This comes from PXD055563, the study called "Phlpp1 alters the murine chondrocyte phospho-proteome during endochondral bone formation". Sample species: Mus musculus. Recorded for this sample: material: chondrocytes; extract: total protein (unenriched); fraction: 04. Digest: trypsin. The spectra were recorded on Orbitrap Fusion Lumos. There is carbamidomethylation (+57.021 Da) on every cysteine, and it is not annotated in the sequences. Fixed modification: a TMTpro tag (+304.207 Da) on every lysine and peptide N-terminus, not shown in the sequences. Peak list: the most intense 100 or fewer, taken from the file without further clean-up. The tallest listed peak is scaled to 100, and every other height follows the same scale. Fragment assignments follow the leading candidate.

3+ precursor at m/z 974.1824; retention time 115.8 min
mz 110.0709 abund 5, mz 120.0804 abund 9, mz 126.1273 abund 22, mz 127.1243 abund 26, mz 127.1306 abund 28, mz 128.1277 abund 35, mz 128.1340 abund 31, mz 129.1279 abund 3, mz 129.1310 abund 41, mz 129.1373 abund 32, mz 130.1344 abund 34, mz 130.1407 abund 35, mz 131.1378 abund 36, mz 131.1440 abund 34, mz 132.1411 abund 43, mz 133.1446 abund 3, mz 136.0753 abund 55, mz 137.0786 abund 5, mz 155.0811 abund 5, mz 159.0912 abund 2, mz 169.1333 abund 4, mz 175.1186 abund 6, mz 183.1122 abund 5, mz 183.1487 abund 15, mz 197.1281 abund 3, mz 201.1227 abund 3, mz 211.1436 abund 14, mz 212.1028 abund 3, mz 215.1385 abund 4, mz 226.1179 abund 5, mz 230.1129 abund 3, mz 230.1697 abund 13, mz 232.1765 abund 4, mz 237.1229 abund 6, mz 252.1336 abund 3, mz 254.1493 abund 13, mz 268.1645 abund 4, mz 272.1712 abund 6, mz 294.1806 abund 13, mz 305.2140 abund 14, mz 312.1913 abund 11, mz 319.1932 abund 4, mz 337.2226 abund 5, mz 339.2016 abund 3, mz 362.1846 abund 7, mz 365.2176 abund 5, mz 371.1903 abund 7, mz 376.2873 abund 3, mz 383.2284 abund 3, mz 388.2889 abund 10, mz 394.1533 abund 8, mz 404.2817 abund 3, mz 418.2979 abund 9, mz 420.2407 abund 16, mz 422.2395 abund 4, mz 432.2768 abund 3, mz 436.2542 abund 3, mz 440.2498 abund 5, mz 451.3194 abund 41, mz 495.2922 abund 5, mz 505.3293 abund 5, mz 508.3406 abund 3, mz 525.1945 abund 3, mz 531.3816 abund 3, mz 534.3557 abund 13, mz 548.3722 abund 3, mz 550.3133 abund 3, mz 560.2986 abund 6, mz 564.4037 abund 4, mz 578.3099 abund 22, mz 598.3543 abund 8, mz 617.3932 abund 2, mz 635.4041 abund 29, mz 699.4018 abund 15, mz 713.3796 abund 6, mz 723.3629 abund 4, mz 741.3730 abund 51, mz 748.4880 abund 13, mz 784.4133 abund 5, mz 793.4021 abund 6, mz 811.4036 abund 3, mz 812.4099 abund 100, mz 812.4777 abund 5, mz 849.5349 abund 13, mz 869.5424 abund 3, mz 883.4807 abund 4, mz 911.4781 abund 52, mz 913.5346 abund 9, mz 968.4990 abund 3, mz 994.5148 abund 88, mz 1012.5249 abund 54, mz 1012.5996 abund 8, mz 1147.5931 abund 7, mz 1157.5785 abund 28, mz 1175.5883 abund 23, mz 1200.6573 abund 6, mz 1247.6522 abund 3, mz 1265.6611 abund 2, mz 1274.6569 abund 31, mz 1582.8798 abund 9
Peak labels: [(451.3194, "y1 +K"), (598.3543, "y2 +M[+15.9949]"), (699.4018, "y3 +T"), (913.5346, "y5 +TL"), (420.2407, "b1 +D"), (578.3099, "b3 +GT"), (741.3730, "b4 +Y"), (812.4099, "b5 +A"), (911.4781, "b6 +V"), (1012.5249, "b7 +T"), (1175.5883, "b8 +Y"), (1274.6569, "b9 +V"), (534.3557, "y2-CH4SO"), (635.4041, "y3-CH4SO"), (748.4880, "y4-CH4SO"), (849.5349, "y5-CH4SO"), (1012.5996, "y6-CH4SO"), (1200.6573, "y8-CH4SO"), (1582.8798, "y12-CH4SO"), (560.2986, "b3-H2O"), (723.3629, "b4-H2O"), (994.5148, "b7-H2O"), (1157.5785, "b8-H2O"), (550.3133, "a3"), (713.3796, "a4"), (784.4133, "a5"), (883.4807, "a6"), (1147.5931, "a8"), (968.4990, "precursor-NH3+++"), (169.1333, "int. VP-CO"), (183.1122, "int. VT-H2O"), (183.1487, "int. PL-CO"), (197.1281, "int. VP"), (201.1227, "int. VT"), (211.1436, "int. PL"), (212.1028, "int. TAG-H2O"), (215.1385, "int. LT"), (230.1129, "int. TAG"), (294.1806, "int. PLT-H2O"), (312.1913, "int. PLT"), (383.2284, "int. PLTA"), (440.2498, "int. PLTAG"), (136.0753, "Y immonium"), (305.2140, "whole tag"), (126.1273, "reporter"), (127.1243, "reporter"), (127.1306, "reporter"), (128.1277, "reporter"), (128.1340, "reporter"), (129.1279, "reporter"), (129.1310, "reporter"), (129.1373, "reporter"), (130.1344, "reporter"), (130.1407, "reporter"), (131.1378, "reporter"), (131.1440, "reporter"), (132.1411, "reporter"), (133.1446, "reporter"), (137.0786, "Y immonium isotope")]
Likeliest peptide: DGTYAVTYVPLTAGMYTLTM[+15.9949]K
Estimated probability: 0.99
Lower-ranked matches: none in contention
Mods: oxidation on M20
Theoretical neutral mass: 2919.5259 Da
Error: -0.2 ppm
Intensity explained: 86%
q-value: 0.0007
Taxon: Mus musculus
Measured neutral mass: 2919.525 Da
Residues the ladder does not order: G2-T3, P10-Y16, T17-L18